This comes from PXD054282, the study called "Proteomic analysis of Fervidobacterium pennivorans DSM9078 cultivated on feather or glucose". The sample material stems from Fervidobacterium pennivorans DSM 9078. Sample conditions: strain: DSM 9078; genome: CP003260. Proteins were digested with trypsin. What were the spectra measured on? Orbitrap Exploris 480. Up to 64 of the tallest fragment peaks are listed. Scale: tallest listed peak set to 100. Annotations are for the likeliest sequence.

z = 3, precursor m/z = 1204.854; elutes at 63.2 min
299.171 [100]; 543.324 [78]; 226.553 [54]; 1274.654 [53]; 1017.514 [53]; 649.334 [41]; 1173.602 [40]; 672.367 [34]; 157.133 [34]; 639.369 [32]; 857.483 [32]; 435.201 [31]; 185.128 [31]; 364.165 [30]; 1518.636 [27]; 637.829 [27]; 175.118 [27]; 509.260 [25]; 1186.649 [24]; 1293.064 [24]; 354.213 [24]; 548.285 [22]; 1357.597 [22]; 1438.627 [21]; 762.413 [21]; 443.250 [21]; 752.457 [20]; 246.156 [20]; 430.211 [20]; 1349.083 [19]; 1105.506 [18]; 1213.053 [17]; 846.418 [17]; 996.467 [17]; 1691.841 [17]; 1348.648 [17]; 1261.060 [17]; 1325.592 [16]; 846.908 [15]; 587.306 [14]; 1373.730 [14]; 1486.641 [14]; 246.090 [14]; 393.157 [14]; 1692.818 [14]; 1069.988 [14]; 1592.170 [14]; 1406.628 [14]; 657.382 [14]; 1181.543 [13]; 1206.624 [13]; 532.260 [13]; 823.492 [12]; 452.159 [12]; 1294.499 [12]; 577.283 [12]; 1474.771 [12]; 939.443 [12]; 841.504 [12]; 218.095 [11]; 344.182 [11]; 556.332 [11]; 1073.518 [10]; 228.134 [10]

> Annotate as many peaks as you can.
y(1) 175.118, y(2) 246.156, y(5) 543.324, y(6) 672.367, y(8) 857.483, y(9) 1017.514, y(9)²⁺ 509.260, y(11) 1173.602, y(11)²⁺ 587.306, y(12) 1274.654, y(12)²⁺ 637.829, y(13) 1373.730, y(14) 1474.771, y(16)²⁺ 846.418, y(18)²⁺ 939.443, y(19)²⁺ 996.467, y(20)²⁺ 1069.988, y(21)²⁺ 1105.506, y(23)²⁺ 1213.053, y(24)²⁺ 1293.064, y(26)²⁺ 1438.627, y(27)²⁺ 1518.636, y(28)²⁺ 1592.170, b(2) 185.128, b(3) 299.171, b(4) 430.211, b(5) 577.283, y(24)-CH4SO²⁺ 1261.060, y(26)-CH4SO²⁺ 1406.628, y(27)-CH4SO²⁺ 1486.641, a(2) 157.133, internal-NM-CO 218.095, internal-LN 228.134, internal-NM 246.090, internal-NMF 393.157, internal-C[+57.0215]YQ 452.159

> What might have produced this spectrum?
ALNMFC[+57.0215]YQC[+57.0215]SQAM[+15.9949]NGEGC[+57.0215]TVTGVC[+57.0215]GKEPTVAR (0.99)

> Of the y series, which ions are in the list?
y1, y2, y5, y6, y8, y9, y11, y12, y13, y14, y16, y18, y19, y20, y21, y23, y24, y26, y27 and y28.

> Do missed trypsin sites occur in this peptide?
missed=1; after K26.

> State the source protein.
Hydroxylamine reductase (hcp, H9UDV4), residues 2 to 33.